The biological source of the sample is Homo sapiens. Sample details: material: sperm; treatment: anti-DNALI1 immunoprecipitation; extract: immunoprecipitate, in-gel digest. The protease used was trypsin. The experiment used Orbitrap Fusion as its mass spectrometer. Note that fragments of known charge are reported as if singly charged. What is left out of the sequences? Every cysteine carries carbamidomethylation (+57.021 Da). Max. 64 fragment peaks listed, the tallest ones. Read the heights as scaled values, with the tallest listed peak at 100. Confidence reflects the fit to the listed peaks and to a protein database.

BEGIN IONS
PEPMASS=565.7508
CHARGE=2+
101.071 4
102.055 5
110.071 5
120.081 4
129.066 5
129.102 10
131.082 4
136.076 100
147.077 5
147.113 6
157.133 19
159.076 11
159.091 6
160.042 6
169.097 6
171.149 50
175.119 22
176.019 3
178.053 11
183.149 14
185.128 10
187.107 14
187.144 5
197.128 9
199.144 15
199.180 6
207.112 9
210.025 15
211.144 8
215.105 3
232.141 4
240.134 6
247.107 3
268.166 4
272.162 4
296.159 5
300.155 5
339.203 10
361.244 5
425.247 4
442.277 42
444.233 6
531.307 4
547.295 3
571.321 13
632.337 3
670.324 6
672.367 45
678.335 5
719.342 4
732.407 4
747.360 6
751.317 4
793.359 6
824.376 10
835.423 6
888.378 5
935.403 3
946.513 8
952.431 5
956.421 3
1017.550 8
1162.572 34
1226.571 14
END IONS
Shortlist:
1. SSYDMSWVR: probable, 85%
2. anything else: outside chance, 15%
PTMs: none
Chemical formula: C49H71N13O16S
Mass error: +0.7 ppm
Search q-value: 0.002
Observed mass: 1129.487 Da
Residues the ladder does not order: S6-V8
Fragment matches: y1 (175.119); y4 (547.295); y5 (678.335); y6 (793.359); y7 (956.421); a2 (147.077); immonium Y (136.076); immonium W (159.091)